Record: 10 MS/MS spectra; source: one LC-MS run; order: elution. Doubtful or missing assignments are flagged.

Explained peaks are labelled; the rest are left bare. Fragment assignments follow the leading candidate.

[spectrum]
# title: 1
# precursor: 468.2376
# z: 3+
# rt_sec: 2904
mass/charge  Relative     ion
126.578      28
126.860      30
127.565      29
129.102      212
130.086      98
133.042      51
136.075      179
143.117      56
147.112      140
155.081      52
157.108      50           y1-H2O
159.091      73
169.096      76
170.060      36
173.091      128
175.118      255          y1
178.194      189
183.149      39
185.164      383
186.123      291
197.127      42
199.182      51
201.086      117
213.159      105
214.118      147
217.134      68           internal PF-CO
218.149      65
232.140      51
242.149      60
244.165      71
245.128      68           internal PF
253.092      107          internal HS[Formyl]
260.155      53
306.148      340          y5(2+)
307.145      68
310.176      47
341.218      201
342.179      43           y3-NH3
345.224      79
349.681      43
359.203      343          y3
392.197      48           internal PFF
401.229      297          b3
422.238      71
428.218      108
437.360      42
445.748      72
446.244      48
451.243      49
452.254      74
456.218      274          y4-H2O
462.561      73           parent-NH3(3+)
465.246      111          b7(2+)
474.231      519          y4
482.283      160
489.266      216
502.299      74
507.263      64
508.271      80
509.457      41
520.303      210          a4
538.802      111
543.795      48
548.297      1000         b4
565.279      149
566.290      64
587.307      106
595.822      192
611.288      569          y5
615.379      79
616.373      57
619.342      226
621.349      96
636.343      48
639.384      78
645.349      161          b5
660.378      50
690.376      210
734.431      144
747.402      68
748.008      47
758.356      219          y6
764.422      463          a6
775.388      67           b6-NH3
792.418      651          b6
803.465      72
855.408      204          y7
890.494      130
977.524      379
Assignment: RPFFPFHS[Formyl]PSR
How sure: 0.90
Calculated monoisotopic mass: 1401.6942 Da
Mass error: -2.3 ppm
Cleavages seen: 7 of 10

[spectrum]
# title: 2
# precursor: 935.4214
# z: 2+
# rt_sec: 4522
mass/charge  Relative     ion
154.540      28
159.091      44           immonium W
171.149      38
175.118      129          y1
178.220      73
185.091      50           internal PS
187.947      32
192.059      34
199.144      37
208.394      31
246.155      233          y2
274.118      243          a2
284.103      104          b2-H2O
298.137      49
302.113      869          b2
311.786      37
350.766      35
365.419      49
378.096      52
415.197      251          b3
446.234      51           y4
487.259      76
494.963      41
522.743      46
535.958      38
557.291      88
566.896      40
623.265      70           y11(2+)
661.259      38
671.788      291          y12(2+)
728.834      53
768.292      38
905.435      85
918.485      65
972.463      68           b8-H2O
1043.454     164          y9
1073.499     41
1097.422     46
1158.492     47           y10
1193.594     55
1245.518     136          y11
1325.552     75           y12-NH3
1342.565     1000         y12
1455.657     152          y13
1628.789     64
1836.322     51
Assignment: DWILPSDYD[Dehydrated]HAEAEAR
How sure: 0.75
Could also be: DWILPSDYDHAE[Dehydrated]AEAR - 0.05
The site of the modification is ambiguous.

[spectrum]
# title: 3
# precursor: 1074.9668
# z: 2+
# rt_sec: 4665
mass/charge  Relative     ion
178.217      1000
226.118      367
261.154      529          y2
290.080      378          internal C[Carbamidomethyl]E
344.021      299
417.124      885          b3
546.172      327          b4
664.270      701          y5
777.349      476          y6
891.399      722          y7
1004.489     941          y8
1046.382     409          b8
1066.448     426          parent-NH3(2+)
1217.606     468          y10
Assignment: C[Pyro-carbamidomethyl]LC[Carbamidomethyl]EEKENVLNINC[Carbamidomethyl]ENK
How sure: 0.75

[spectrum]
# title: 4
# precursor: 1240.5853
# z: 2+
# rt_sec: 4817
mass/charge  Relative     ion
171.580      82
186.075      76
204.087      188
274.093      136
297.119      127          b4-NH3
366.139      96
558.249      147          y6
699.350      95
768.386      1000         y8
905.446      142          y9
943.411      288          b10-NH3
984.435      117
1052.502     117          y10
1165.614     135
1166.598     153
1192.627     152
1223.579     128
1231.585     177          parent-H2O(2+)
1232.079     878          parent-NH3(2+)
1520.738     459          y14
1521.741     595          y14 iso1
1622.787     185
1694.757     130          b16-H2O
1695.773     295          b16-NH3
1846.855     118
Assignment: QGGASQSDKTPEELFHPLGAD[Dehydrated]SQV
How sure: 0.30
Could also be: QGGASQSDKTPEELFHPLGADS[Dehydrated]QV - 0.05
The site of the modification is ambiguous.

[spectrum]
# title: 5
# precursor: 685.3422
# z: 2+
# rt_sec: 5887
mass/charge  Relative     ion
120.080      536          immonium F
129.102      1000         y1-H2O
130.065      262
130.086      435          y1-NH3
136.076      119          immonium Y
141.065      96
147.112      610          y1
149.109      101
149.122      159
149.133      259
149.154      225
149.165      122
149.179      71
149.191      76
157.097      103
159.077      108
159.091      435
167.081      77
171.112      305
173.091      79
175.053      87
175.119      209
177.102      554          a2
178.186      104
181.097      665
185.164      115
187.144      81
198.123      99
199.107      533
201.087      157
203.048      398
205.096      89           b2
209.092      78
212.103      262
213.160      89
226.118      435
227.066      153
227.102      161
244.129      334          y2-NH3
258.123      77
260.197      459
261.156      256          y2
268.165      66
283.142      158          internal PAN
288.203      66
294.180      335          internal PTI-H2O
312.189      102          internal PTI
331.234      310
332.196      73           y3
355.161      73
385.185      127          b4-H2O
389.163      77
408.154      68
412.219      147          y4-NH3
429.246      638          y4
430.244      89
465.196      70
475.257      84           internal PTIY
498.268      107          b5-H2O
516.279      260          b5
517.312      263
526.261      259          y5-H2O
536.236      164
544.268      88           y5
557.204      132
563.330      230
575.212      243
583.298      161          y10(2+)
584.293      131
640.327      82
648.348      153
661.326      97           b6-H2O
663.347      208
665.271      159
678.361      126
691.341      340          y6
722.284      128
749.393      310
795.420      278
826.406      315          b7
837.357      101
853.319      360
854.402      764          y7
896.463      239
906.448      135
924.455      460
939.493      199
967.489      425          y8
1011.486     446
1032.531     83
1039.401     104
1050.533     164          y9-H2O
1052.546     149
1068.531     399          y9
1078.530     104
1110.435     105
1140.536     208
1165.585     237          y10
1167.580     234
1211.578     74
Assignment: GFPTIYFS[Formyl]PANK
How sure: 0.90
Calculated monoisotopic mass: 1368.6714 Da
Mass error: -1.1 ppm
Cleavages seen: 10 of 11

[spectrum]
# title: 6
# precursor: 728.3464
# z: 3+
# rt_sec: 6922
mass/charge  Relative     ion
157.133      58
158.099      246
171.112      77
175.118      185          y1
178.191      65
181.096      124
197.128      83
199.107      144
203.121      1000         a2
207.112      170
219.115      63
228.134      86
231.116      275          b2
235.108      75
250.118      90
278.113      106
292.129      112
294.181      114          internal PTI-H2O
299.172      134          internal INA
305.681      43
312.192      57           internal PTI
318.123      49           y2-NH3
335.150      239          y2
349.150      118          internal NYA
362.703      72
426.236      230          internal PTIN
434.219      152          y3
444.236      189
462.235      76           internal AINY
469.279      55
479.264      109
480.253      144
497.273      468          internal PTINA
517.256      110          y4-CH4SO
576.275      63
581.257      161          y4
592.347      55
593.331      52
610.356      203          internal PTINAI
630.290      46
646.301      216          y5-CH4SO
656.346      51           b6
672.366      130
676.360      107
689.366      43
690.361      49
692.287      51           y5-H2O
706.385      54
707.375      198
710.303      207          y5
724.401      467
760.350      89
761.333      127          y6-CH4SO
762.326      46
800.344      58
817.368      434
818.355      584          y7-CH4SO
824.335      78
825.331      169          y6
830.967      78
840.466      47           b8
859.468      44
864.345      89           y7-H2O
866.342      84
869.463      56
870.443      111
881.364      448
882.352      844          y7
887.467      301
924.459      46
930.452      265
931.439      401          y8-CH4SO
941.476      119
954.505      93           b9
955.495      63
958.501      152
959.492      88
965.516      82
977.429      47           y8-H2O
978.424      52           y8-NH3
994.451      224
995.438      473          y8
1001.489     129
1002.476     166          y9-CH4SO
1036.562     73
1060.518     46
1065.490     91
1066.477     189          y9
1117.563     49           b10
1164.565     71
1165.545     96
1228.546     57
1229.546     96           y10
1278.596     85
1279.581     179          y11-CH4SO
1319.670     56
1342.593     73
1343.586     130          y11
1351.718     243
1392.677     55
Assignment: MVPTINAINYALGN[Deamidated]EM[Oxidation]VC[Carbamidomethyl]R
How sure: 0.60
Could also be: MVPTINAIN[Deamidated]YALGNEM[Oxidation]VC[Carbamidomethyl]R - 0.35
The site of the modification is ambiguous.

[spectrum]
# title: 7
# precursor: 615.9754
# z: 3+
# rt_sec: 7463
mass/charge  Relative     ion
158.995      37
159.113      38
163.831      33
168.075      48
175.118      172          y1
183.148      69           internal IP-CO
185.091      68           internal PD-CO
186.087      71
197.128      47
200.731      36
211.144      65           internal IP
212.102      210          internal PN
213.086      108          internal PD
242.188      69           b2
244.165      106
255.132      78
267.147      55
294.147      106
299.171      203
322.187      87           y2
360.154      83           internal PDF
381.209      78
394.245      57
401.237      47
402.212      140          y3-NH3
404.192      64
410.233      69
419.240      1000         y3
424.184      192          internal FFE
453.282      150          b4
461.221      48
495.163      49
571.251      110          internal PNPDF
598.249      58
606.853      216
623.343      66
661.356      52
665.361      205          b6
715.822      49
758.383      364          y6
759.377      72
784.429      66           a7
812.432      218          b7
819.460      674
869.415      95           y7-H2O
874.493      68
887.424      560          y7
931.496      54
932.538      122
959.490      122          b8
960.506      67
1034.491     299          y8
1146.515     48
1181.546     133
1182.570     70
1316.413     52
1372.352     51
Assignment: KIPNPDFFED[Dehydrated]LEPFR
How sure: 0.90
Calculated monoisotopic mass: 1844.9097 Da
Mass error: -2.9 ppm
Cleavages seen: 9 of 14

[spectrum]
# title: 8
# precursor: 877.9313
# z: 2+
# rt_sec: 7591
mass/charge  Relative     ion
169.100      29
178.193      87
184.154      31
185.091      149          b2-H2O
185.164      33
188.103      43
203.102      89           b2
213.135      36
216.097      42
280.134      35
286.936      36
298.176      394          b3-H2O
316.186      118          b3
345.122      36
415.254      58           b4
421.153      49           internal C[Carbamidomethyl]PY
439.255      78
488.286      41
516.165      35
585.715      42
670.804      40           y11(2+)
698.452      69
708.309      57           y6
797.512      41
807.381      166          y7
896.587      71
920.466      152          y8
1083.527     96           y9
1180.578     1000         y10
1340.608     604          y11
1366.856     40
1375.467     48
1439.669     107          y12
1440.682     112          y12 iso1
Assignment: TTLVC[Carbamidomethyl]PYLVD[Dehydrated]TGMFR
How sure: 0.60
Could also be: TTLVC[Carbamidomethyl]PYLVDT[Dehydrated]GMFR - 0.25
The site of the modification is ambiguous.

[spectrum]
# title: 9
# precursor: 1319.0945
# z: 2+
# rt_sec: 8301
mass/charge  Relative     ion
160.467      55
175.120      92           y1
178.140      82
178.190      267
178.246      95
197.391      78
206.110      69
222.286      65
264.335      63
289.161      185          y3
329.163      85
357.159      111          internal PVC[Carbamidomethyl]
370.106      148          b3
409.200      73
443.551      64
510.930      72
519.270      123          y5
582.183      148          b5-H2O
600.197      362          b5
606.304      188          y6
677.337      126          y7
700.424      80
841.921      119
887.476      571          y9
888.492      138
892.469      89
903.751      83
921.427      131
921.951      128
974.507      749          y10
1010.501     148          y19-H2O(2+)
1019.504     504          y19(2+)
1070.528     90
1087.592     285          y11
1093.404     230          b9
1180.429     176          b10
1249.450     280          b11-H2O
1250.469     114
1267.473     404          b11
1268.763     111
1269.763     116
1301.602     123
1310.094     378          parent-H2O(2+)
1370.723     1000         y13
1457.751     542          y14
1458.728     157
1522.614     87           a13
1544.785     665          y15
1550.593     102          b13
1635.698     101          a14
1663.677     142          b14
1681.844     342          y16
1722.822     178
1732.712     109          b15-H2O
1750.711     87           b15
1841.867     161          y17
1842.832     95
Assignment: C[Pyro-carbamidomethyl]PEETPVC[Carbamidomethyl]HSSPWLSPLASMVGGR
How sure: 0.70

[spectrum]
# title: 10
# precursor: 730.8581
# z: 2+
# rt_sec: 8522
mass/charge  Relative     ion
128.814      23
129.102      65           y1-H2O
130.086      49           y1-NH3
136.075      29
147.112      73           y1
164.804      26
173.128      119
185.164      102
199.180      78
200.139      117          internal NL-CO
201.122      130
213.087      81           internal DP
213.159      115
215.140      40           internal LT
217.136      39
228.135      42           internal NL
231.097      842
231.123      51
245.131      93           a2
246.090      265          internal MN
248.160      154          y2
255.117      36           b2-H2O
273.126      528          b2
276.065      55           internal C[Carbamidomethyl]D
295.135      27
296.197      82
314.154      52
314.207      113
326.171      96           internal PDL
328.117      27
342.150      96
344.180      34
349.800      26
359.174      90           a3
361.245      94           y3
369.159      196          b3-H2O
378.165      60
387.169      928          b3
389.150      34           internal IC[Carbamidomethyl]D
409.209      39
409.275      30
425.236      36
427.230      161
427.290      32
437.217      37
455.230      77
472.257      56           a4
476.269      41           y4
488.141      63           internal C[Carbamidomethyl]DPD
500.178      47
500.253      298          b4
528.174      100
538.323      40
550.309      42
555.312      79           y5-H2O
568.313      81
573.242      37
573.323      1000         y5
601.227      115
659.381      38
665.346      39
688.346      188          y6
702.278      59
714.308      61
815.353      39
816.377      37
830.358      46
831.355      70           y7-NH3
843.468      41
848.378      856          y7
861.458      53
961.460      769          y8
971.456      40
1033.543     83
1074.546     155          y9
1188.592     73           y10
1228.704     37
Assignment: [Formyl]-IMNLIC[Carbamidomethyl]DPDLTK
How sure: 0.85
Calculated monoisotopic mass: 1459.7051 Da
Mass error: -2.4 ppm
Cleavages seen: 10 of 11

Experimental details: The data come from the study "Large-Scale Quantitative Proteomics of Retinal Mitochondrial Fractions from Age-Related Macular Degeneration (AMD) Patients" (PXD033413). The sample was sourced from Homo sapiens. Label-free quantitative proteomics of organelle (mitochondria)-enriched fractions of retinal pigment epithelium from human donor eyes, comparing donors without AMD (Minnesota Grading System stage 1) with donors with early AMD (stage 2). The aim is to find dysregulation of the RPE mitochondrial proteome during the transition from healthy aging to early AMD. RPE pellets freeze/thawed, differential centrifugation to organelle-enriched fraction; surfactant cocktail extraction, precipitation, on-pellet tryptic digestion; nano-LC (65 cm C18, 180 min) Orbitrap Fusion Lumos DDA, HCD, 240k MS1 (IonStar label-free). Sample details: material: retinal pigment epithelium, organelle-enriched fraction; clinical group: early AMD (Minnesota Grading System stage 2). Proteolysis: trypsin. The measurements were made on Orbitrap Fusion Lumos.